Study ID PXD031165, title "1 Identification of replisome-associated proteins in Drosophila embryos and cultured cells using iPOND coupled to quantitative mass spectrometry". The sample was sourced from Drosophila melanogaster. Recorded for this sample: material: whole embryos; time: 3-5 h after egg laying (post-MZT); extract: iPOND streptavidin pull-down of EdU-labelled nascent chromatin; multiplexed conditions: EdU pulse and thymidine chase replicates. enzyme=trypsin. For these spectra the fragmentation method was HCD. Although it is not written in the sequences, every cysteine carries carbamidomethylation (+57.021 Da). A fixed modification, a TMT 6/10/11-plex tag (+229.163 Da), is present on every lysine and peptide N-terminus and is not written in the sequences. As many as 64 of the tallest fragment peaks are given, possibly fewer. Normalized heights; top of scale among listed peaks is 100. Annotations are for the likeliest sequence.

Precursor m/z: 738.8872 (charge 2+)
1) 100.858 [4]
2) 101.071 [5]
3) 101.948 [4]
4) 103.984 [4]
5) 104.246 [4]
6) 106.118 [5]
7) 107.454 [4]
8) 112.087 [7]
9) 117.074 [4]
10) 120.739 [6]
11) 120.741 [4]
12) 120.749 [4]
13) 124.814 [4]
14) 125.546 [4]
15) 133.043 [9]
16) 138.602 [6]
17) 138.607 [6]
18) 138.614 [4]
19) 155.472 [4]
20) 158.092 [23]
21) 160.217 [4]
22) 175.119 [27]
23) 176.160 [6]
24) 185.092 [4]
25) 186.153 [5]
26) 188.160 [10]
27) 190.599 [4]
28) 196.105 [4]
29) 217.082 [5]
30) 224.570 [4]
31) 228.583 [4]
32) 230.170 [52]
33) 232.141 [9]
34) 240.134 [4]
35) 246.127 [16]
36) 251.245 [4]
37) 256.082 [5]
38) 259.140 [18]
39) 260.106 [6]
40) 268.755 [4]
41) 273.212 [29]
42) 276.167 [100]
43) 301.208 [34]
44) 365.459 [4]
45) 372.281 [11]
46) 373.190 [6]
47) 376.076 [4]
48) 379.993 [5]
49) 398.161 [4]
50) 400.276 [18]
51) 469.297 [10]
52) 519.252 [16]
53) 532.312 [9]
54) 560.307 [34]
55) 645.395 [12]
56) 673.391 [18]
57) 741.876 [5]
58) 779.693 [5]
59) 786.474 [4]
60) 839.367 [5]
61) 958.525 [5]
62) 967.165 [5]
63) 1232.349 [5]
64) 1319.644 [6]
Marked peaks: y1 +R at 175.119, y2 +T at 276.167, y4 +QD at 519.252, b1 +A at 301.208, b2 +V at 400.276, b3 +C at 560.307, b4 +L at 673.391, b5 +I at 786.474, b7 +GD at 958.525, y1-NH3 at 158.092, y2-NH3 at 259.140, a1 at 273.212, a2 at 372.281, a3 at 532.312, a4 at 645.395, internal DT at 217.082, internal VC at 260.106, internal VCL at 373.190, Imm-Q at 101.071, Imm-R-NH3 at 112.087, Imm-C(cam) at 133.043, cleaved tag at 230.170
Proposed peptides:
1. AVCLIGDQDTR (99%)
Modifications: only the fixed ones | Elemental formula: C58[13C]4H106N17[15N]O21S | Precursor mass error: -0.5 ppm | Share of listed intensity explained: 67% | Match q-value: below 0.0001 | Protein: Chromatin-remodeling complex ATPase chain Iswi (Iswi, Q24368) | Protein positions: 205-215 | Observed mass: 1475.760 Da | Residues whose order the peaks leave open: G6-D7, Q8-D9